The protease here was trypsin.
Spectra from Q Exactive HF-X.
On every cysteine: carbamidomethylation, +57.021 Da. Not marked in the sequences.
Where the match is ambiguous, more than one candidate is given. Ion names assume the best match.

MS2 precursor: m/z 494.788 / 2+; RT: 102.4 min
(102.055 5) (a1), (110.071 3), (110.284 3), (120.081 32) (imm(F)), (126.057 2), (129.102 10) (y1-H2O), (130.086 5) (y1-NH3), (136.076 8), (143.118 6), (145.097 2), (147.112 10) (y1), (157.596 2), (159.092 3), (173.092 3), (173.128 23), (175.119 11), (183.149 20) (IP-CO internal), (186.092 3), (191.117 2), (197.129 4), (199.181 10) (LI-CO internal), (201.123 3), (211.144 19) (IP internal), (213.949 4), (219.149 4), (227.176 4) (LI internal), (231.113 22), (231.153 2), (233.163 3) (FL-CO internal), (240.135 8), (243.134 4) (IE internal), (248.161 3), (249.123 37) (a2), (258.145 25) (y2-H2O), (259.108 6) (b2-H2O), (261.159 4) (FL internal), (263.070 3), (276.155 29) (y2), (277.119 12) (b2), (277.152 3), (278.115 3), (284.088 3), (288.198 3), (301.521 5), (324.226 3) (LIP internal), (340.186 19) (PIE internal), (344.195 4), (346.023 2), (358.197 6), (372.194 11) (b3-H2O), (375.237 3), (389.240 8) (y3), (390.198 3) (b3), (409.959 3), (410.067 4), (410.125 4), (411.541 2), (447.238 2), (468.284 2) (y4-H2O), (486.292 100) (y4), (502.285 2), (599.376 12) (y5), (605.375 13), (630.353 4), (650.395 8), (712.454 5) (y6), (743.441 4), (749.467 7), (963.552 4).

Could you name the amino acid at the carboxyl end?
Lysine, symbol K.

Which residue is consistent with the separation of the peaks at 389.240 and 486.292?
Delta = 97.052; match: proline (P) (residue mass 97.053).

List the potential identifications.
EFLIPIEK, almost certain

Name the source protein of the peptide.
SHSP domain-containing protein (DPMN_013538, A0A9D4S2L9, Dreissena polymorpha), residues 165 to 172.

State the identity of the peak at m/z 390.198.
The peak at m/z 390.198 is assigned to b3, which represents the first 3 residues (EFL), charge 1+.